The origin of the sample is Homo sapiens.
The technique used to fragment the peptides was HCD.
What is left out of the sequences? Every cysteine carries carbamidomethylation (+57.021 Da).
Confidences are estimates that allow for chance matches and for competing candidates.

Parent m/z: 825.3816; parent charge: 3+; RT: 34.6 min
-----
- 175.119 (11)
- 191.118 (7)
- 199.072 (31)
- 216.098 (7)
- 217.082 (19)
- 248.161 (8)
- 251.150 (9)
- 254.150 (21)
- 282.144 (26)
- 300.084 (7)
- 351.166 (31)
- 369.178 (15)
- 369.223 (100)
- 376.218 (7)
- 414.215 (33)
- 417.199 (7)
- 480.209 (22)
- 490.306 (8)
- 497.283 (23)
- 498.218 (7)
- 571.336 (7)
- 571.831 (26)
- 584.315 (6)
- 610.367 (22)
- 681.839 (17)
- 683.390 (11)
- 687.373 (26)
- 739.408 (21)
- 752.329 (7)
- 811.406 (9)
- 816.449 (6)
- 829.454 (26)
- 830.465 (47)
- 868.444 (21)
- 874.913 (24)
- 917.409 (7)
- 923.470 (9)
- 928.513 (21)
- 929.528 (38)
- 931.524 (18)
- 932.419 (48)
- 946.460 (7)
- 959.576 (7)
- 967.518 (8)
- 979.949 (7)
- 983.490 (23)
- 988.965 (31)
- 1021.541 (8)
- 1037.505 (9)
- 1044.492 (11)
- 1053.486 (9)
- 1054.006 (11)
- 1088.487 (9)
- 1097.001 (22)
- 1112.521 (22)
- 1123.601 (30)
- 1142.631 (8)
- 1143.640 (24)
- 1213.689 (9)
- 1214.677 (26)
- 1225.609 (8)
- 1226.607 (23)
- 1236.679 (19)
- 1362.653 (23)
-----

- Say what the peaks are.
  y_1 at 175.119, y_3 at 369.223, y_4 at 497.283, y_5 at 610.367, y_6 at 739.408, y_7 at 868.444, y_8 at 983.490, y_9 at 1112.521, y_10 at 1225.609, y_11 at 1362.653, y_11²⁺ at 681.839, y_14²⁺ at 874.913, y_15²⁺ at 932.419, y_16²⁺ at 988.965, y_17²⁺ at 1053.486, y_18²⁺ at 1097.001, b_3 at 282.144, b_4 at 369.178, b_5 at 498.218, y_16-H2O²⁺ at 979.949, y_17-H2O²⁺ at 1044.492, y_18-NH3²⁺ at 1088.487, b_4-H2O at 351.166, b_5-H2O at 480.209, a_3 at 254.150, SE-H2O internal at 199.072, SE internal at 217.082, HL internal at 251.150

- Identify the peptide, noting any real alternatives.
  (pyro)-QAVSELDEEQHLEDEELQPPR
Chance of being right: 99%